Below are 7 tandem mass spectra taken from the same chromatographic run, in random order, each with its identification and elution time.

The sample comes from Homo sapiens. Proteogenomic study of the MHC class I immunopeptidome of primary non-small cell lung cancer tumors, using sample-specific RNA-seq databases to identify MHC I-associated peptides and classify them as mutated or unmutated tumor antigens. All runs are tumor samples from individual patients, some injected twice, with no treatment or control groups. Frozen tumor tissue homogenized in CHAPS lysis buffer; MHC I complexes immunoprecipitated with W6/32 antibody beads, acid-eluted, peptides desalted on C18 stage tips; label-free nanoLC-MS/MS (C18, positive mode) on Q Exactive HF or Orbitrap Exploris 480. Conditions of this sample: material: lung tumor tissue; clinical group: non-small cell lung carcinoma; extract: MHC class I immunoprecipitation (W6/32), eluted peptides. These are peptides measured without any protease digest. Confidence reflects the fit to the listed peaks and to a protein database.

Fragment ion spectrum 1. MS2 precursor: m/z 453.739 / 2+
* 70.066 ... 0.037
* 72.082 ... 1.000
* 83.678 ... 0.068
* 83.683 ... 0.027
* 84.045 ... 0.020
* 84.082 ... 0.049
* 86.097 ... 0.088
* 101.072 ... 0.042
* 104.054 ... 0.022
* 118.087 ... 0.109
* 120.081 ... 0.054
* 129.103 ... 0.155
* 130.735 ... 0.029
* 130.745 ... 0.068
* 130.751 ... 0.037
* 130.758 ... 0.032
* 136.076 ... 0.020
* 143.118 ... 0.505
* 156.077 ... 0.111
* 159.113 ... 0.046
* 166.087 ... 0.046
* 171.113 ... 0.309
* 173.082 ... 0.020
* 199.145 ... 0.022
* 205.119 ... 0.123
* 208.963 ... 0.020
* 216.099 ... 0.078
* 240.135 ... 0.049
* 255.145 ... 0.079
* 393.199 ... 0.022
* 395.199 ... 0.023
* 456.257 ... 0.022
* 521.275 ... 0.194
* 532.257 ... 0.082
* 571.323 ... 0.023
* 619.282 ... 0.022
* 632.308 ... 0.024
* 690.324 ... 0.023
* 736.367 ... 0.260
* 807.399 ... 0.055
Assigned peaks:
118.087,y1
205.119,y2
521.275,y5
736.367,y7
807.399,y8
171.113,b2
571.323,b6
395.199,b8++
632.308,y6-NH3
240.135,b3-H2O
143.118,a2
216.099,int. SQ
72.082,imm V
84.045,imm Q-NH3
84.082,imm K-NH3
101.072,imm Q
104.054,imm M
Best match: VASQKGMSV (almost certain)
Elution time: 29.3 minutes

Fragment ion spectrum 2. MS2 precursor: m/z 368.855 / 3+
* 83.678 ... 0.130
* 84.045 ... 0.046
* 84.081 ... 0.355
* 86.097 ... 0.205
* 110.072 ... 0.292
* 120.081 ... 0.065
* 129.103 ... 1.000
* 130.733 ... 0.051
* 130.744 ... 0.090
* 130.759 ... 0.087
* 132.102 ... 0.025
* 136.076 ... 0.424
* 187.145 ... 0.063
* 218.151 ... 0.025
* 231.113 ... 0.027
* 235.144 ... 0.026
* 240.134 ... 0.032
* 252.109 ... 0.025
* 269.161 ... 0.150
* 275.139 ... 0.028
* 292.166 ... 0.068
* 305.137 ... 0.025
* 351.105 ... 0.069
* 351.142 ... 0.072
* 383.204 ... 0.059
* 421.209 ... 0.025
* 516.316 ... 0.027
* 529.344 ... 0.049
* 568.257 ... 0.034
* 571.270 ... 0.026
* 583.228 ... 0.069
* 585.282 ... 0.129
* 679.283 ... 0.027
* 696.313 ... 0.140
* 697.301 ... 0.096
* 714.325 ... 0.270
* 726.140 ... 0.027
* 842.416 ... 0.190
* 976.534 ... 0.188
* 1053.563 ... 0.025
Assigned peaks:
132.102,y1
269.161,y2
383.204,y3
585.282,y5
714.325,y6
842.416,y7
568.257,y5-NH3
696.313,y6-H2O
697.301,y6-NH3
235.144,a2
252.109,int. NH
292.166,int. YK
421.209,int. YKE
84.045,imm E-H2O
84.081,imm K-NH3
86.097,imm L/I
110.072,imm H
136.076,imm Y
Best match: VYKEAMNHL (almost certain)
Elution time: 41.6 minutes

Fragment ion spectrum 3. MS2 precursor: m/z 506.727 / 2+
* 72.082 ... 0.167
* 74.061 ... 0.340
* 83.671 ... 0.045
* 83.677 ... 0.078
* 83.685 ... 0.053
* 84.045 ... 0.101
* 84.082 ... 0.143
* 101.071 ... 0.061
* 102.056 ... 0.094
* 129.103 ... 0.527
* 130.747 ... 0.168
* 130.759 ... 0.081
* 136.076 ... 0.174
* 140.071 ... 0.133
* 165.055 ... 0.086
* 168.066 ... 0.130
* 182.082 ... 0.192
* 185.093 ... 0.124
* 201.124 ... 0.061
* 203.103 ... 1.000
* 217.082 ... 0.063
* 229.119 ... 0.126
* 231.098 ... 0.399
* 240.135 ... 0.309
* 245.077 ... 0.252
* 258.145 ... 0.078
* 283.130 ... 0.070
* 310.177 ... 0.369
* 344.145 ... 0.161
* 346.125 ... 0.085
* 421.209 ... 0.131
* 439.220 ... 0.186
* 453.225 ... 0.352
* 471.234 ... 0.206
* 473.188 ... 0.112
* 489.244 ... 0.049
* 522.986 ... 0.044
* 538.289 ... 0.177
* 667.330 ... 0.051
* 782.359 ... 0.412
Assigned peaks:
182.082,y1
310.177,y2
439.220,y3
538.289,y4
667.330,y5
782.359,y6
231.098,b2
346.125,b3
421.209,y3-H2O
74.061,a1
203.103,a2
201.124,int. EV-CO
217.082,int. ED-CO
229.119,int. EV
240.135,int. EK-H2O
245.077,int. ED
258.145,int. EK
344.145,int. DEV
473.188,int. EDEV
72.082,imm V
84.045,imm E-H2O
84.082,imm K-NH3
102.056,imm E
136.076,imm Y
Best match: TEDEVEKY (almost certain)
Elution time: 29.3 minutes

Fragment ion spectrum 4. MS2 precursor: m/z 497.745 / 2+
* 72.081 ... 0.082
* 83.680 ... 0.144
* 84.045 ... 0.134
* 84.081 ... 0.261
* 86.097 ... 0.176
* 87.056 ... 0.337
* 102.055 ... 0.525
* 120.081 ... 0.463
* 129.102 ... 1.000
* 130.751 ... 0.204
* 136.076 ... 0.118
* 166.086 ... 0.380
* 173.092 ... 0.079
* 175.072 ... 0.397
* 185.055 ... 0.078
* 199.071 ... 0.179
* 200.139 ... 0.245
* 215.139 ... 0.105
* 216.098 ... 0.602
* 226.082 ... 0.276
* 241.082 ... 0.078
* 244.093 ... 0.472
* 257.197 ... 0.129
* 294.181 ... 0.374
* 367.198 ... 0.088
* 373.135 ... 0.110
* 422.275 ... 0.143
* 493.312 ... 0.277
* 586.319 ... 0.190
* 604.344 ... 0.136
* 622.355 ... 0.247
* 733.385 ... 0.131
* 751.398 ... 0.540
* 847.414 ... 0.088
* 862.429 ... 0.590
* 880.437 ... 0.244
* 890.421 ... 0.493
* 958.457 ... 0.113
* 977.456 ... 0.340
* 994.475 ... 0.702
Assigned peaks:
166.086,y1
294.181,y2
422.275,y3
493.312,y4
622.355,y5
751.398,y6
880.437,y7
244.093,b2
373.135,b3
604.344,y5-H2O
733.385,y6-H2O
367.198,y6-H2O++
862.429,y7-H2O
226.082,b2-H2O
87.056,a1
216.098,a2
200.139,int. AK
257.197,int. KK
84.045,imm E-H2O
84.081,imm K-NH3
102.055,imm E
120.081,imm F
Best match: NEEEAKKF (almost certain)
Elution time: 20.2 minutes

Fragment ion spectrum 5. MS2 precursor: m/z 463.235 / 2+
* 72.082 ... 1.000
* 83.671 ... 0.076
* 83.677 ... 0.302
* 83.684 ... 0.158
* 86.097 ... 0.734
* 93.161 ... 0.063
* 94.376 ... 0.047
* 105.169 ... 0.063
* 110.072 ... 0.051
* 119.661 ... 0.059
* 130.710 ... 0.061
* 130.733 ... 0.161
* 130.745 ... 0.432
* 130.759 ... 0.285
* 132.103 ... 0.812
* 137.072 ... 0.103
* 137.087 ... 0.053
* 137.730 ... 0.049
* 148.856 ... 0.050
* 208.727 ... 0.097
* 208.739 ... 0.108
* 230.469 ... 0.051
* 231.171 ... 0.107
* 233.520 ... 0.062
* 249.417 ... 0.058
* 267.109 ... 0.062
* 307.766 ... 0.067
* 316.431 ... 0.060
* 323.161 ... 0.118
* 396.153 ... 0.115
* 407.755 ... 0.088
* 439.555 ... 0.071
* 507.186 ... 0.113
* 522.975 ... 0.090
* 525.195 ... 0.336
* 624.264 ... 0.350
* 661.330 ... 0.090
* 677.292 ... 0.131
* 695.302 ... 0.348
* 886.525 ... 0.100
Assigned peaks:
132.103,y1
231.171,y2
396.153,b3
525.195,b4
624.264,b5
695.302,b6
507.186,b4-H2O
677.292,b6-H2O
267.109,int. EH
72.082,imm V
86.097,imm L/I
110.072,imm H
Best match: EEHEVAVL (almost certain)
Elution time: 51.1 minutes

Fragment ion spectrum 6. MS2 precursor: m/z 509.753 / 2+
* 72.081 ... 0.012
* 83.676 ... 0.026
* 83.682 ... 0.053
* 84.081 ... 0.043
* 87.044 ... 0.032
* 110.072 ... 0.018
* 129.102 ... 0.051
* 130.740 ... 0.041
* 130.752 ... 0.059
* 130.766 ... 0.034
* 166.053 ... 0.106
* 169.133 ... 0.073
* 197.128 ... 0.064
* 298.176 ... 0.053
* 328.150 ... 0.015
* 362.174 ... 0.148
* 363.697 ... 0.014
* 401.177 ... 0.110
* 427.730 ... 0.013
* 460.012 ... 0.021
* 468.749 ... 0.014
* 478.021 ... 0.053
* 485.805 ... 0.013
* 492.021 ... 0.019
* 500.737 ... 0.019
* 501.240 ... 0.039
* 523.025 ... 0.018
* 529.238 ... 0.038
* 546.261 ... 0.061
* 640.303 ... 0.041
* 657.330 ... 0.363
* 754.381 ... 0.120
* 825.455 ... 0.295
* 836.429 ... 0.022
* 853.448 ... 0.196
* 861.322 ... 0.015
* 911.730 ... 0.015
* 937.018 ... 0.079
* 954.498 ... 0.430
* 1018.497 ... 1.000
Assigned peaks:
166.053,y1
362.174,y3
401.177,b3
529.238,b4
657.330,b5
754.381,b6
853.448,b7
298.176,y3-CH4SO
640.303,b5-NH3
836.429,b7-NH3
825.455,a7
501.240,parent-NH3++
1018.497,parent
72.081,imm V
84.081,imm K-NH3
Best match: REDQKPVM[+15.9949] (almost certain)
Elution time: 10.2 minutes

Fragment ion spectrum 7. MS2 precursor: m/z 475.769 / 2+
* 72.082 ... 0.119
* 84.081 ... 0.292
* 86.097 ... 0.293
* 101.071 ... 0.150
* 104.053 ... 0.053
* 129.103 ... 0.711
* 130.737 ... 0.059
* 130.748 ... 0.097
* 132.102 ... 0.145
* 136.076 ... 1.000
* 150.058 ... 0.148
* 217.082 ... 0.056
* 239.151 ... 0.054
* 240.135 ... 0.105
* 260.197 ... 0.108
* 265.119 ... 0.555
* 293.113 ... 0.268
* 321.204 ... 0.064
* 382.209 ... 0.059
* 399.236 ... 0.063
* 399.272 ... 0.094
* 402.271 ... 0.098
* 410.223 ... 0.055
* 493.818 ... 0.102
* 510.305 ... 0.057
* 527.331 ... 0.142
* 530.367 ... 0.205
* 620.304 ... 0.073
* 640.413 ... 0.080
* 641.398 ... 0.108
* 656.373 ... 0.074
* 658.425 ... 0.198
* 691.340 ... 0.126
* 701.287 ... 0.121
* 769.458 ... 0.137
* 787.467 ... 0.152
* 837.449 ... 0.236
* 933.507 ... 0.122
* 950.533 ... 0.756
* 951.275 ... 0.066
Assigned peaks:
132.102,y1
260.197,y2
402.271,y4
530.367,y5
658.425,y6
787.467,y7
293.113,b2
620.304,b5
691.340,b6
410.223,b7++
641.398,y6-NH3
321.204,y6-NH3++
769.458,y7-H2O
265.119,a2
950.533,parent
399.236,int. QKAA
399.272,int. KAAK
84.081,imm K-NH3
86.097,imm L/I
101.071,imm Q
136.076,imm Y
Best match: YEQKAAKL (almost certain)
Elution time: 23.3 minutes